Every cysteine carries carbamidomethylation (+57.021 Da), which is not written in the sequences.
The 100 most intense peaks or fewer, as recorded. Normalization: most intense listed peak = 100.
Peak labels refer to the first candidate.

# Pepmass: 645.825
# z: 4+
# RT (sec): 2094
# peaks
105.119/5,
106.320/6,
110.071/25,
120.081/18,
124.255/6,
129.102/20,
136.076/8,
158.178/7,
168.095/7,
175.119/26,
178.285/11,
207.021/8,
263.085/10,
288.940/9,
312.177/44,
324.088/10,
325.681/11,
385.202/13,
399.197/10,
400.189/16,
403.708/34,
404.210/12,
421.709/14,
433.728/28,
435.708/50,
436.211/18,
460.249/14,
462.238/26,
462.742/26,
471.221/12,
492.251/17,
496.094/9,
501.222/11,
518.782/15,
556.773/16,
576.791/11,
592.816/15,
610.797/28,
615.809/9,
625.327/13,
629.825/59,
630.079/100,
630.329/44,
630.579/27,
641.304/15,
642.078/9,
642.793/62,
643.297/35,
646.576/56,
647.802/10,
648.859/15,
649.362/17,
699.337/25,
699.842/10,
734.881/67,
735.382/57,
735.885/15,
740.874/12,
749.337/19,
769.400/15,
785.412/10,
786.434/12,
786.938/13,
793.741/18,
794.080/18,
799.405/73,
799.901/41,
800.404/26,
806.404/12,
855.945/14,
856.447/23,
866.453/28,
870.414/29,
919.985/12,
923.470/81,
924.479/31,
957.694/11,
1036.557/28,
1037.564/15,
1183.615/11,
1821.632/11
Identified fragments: 175.119 y1, 312.177 y2, 641.304 y5, 769.400 y6, 385.202 y6^2, 866.453 y7, 433.728 y7^2, 923.470 y8, 462.238 y8^2, 1036.557 y9, 518.782 y9^2, 1183.615 y10, 648.859 y11^2, 734.881 y13^2, 799.405 y14^2, 855.945 y15^2, 919.985 y17^2, 400.189 b7^2, 870.414 b8, 435.708 b8^2, 492.251 b9^2, 556.773 b10^2, 642.793 b12^2, 699.337 b13^2, 629.825 parent-64^4, 110.071 immonium H, 120.081 immonium F, 436.211 b8^2+i, 462.742 y8^2+i, 630.079 parent-64^4+i, 630.329 parent-64^4+2i, 630.579 parent-64^4+3i, 643.297 b12^2+i, 649.362 y11^2+i, 699.842 b13^2+i, 735.382 y13^2+i, 735.885 y13^2+2i, 799.901 y14^2+i, 800.404 y14^2+2i, 856.447 y15^2+i, 924.479 y8+i, 1037.564 y9+i
Likeliest peptide: HMRVM(ox)AGALEGDLFIGPKAEEHR [0.55] or HM(ox)RVMAGALEGDLFIGPKAEEHR [0.45]
The site of the modification is ambiguous.

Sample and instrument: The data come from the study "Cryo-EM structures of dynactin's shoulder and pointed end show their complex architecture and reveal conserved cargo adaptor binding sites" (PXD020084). The sample under study is from Homo sapiens. Digestion of the proteins employed trypsin. Acquisition instrument: Orbitrap Fusion Lumos.